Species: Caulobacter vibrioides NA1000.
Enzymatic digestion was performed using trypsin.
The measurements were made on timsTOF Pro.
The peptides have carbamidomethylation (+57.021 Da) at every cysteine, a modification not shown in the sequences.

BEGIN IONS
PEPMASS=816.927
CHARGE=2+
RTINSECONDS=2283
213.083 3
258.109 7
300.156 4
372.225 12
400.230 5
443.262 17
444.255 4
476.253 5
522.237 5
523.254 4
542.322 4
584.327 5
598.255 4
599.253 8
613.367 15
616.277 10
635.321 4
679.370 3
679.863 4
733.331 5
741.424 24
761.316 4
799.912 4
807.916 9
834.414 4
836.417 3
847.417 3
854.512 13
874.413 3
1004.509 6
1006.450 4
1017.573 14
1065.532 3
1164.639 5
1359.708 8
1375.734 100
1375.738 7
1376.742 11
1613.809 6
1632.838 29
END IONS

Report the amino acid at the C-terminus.
K = lysine.

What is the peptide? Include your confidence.
EQPNFYIQAVAPGAK
Assignment confidence: firm, 99%

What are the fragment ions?
258.109: b2 | 372.225: y4 | 443.262: y5 | 476.253: internal YIQA | 522.237: internal PNFY | 542.322: y6 | 598.255: b5-H2O | 599.253: b5-NH3 | 613.367: y7 | 616.277: b5 | 635.321: internal PNFYI | 679.863: y13-NH3++ | 741.424: y8 | 761.316: b6-H2O | 807.916: p-H2O++ | 854.512: y9 | 874.413: b7-H2O | 1017.573: y10 | 1164.639: y11 | 1375.738: y13 | 1376.742: y13 13C | 1632.838: p

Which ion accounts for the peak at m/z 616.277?
The identity of the m/z 616.277 peak is b5: the first 5 residues (EQPNF), charge 1+.

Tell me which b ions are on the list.
b2 and b5.

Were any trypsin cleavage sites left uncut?
No missed sites.